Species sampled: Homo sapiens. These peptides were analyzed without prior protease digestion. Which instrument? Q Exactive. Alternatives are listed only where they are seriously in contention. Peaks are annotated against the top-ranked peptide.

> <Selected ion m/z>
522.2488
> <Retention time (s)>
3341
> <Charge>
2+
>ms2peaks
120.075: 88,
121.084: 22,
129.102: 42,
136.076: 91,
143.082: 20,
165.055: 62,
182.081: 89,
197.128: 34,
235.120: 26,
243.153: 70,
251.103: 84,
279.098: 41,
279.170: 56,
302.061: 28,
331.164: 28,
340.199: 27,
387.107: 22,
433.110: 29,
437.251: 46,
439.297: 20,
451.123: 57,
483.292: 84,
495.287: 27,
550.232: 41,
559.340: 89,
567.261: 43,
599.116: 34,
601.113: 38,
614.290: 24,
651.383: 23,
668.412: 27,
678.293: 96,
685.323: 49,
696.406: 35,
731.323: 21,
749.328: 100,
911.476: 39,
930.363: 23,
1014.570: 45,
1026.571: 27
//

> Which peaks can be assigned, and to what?
182.081 -> y1, 550.232 -> b5, 678.293 -> b6, 749.328 -> b7, 614.290 -> b6-CH4SO, 731.323 -> b7-H2O, 136.076 -> immonium Y

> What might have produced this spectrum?
M(+15.99)PASFQAIY [high, 95%]

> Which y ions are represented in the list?
y1.